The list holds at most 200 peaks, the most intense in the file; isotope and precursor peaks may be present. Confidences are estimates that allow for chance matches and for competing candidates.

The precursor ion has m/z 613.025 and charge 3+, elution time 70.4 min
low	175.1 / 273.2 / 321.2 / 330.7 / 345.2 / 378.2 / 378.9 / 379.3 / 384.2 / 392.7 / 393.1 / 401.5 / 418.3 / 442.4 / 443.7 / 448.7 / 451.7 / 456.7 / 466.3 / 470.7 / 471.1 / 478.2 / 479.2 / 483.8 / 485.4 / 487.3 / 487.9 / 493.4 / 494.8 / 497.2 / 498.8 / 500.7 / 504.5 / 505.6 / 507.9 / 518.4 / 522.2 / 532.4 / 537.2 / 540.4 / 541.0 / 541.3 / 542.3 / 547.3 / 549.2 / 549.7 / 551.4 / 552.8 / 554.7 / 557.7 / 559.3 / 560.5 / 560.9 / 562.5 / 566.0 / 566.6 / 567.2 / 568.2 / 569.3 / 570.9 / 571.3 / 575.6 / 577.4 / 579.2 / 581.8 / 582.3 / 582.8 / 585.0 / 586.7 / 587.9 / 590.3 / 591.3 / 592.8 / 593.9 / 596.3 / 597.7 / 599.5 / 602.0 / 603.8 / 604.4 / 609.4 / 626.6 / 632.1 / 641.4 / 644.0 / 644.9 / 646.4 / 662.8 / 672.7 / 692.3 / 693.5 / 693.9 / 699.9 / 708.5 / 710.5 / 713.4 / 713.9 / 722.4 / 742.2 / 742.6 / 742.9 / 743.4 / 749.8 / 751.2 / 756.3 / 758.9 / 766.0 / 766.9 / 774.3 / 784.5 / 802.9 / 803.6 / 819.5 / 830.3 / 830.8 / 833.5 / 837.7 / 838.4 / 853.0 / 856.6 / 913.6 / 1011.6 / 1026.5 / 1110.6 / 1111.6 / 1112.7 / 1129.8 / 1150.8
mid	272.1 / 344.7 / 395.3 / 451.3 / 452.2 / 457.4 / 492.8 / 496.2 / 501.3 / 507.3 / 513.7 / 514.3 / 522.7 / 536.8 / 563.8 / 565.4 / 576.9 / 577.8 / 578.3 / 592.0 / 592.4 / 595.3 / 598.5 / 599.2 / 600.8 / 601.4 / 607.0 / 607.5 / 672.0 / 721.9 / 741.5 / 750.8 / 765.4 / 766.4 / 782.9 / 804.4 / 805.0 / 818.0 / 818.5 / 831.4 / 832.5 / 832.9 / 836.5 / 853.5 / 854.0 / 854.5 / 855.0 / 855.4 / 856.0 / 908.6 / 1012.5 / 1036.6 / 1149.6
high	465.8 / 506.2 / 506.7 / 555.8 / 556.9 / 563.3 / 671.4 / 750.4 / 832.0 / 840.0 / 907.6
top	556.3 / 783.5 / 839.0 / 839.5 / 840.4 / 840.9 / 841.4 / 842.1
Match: (tmtpro)-INRLEAAGVITGYR [99%]
Theoretical neutral mass: 1836.0542 Da
Intensity explained: 24%
Backbone bonds with an ion: 12 of 13
Neutral mass: 1836.053 Da
Stretches of unproven order: N2-R3
Annotated peaks: 556.3 b8-H2O²⁺; 783.5 b4-H2O; 671.4 b10²⁺; 465.8 b5²⁺; 750.4 b12²⁺; 832.0 b13²⁺; 907.6 y9; 565.4 b8²⁺; 765.4 y7; 836.5 y8; 514.3 b2-H2O; 721.9 b11²⁺; 741.5 b12-H2O²⁺; 344.7 b3²⁺; 496.2 y4; 1036.6 y10; 908.6 y9 13C; 395.3 y3; 1149.6 y11; 418.3 b1; 609.4 y5; 1129.8 b8; 497.2 y4 13C; 837.7 y8 13C; 175.1 y1; 1150.8 y11 13C

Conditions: The biological material was derived from Streptomyces formicae. Recorded for this sample: material: whole-cell biomass; medium: SFM agar; time: 5 days growth. The protease used was trypsin. The mass spectrometer used was Orbitrap Eclipse, with CID as the fragmentation method. Expect fragment mass errors of up to 0.5 m/z.